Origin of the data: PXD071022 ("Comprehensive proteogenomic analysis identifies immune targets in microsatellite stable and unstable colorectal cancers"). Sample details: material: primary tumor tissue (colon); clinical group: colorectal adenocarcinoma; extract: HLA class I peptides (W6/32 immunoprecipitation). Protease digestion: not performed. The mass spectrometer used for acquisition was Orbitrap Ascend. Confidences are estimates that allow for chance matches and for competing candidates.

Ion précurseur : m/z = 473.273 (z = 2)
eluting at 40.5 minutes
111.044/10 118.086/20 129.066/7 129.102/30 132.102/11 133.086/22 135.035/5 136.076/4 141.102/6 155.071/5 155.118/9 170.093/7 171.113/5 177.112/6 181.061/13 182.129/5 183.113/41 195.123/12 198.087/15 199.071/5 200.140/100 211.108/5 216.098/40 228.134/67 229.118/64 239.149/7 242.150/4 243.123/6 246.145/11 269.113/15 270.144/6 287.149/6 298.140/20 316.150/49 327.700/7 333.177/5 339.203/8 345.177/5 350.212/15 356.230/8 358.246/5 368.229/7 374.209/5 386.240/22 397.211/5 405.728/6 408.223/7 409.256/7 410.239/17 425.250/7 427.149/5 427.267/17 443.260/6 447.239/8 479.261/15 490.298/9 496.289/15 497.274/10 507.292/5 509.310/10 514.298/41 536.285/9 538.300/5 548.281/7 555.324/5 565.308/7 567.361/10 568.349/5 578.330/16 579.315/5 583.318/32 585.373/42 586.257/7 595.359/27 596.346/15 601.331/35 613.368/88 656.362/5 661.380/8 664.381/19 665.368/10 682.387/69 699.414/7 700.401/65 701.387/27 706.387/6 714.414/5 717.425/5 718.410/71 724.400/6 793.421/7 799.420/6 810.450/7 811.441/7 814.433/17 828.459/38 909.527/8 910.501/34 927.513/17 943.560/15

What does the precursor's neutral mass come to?
By the relation M = (m/z − 1.00728) × 2, M is 944.531 Da.

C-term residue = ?
That is valine (V).

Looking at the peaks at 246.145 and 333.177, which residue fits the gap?
The spacing of 87.032 matches serine (S), whose residue mass is 87.032.

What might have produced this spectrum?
{"NLKASVSQV": "99%"}

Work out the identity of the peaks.
200.140 [a2], 613.368 [b6], 718.410 [y7], 682.387 [b7-H2O], 228.134 [b2], 700.401 [b7], 229.118 [y2-NH3], 316.150 [y3-NH3], 585.373 [a6], 514.298 [b5], 216.098 [internal SQ], 828.459 [b8], 595.359 [b6-H2O], 701.387 [y7-NH3], 386.240 [internal KASV], 118.086 [y1], 427.267 [b4], 410.239 [b4-NH3], 496.289 [b5-H2O], 596.346 [b6-NH3], 198.087 [internal SQ-H2O], 246.145 [y2], 497.274 [b5-NH3], 356.230 [b3], 339.203 [b3-NH3], 810.450 [b8-H2O], 409.256 [b4-H2O], 405.728 [b8-H2O 2+], 345.177 [internal ASVS], 333.177 [y3], 211.108 [b2-NH3]